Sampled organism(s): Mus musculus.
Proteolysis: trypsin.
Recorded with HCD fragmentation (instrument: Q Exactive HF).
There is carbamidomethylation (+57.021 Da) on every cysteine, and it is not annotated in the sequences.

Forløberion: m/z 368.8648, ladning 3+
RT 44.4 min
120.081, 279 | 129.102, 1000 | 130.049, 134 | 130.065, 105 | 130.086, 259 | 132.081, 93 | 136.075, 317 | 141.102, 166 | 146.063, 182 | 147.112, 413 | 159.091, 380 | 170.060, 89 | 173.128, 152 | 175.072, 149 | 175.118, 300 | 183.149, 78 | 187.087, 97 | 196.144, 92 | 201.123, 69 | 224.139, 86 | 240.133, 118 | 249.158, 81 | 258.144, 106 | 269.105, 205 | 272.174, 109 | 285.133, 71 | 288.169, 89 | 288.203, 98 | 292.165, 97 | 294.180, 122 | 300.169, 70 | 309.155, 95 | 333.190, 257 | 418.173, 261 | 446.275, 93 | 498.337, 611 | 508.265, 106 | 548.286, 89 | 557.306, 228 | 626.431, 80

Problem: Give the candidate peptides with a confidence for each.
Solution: KECLQLWK (99%)

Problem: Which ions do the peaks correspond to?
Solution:
m/z 129.102: y1-H2O
m/z 130.086: y1-NH3
m/z 147.112: y1
m/z 159.091: imm(W)
m/z 240.133: b2-H2O
m/z 258.144: b2
m/z 333.190: y2
m/z 418.173: b3
m/z 446.275: y3
m/z 557.306: y4-NH3

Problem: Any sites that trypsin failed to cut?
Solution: 1 missed: after K1.

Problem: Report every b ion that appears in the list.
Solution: b2 and b3.